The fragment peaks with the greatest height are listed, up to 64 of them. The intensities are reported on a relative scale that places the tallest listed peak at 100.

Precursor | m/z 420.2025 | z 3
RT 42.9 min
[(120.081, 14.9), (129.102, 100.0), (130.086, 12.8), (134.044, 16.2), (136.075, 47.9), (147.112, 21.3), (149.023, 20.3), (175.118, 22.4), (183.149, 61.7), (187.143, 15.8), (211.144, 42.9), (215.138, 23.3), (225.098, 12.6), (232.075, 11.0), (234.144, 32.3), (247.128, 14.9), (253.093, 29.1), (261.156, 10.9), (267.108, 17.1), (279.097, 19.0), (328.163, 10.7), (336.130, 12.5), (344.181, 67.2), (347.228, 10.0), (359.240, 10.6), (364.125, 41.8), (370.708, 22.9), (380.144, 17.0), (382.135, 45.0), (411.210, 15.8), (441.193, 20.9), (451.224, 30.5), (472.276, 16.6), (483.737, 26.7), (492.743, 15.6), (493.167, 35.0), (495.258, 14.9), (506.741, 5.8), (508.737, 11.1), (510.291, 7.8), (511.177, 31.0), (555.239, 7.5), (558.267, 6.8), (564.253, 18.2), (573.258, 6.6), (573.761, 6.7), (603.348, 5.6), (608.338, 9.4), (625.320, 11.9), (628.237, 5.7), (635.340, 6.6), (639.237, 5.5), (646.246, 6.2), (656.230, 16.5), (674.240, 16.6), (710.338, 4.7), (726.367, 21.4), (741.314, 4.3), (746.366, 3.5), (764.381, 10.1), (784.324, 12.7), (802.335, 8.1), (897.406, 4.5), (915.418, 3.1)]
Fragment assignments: y1 (134.044), y2 (247.128), y3 (344.181), y4 (472.276), y5 (635.340), y6 (764.381), y7 2+ (451.224), y8 2+ (508.737), y9 2+ (573.258), b7 (915.418), b8 2+ (506.741), y6-H2O (746.366), y9-H2O 2+ (564.253), b7-H2O (897.406), a2 (215.138), EDH-H2O internal (364.125), EDH internal (382.135), EDHE internal (511.177), HEYK internal (558.267), Imm-Y (136.075), y9 2+ isotope (573.761)
Sequence: LEDHEYKPLD, 0.99
Modifications: none; Calculated monoisotopic mass: 1257.5877 Da; Precursor mass error: -1.6 ppm; Cleavages seen: 9 of 9; Precursor neutral mass: 1257.586 Da; Order taken from the database: none

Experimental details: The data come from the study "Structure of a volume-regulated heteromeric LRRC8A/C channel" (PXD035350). The study's record names Homo sapiens and Mus musculus. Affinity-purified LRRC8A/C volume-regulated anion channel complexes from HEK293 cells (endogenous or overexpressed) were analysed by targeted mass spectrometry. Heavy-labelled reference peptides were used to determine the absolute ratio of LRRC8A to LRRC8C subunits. Protease for the digest: trypsin. Acquisition instrument: Orbitrap Exploris 480.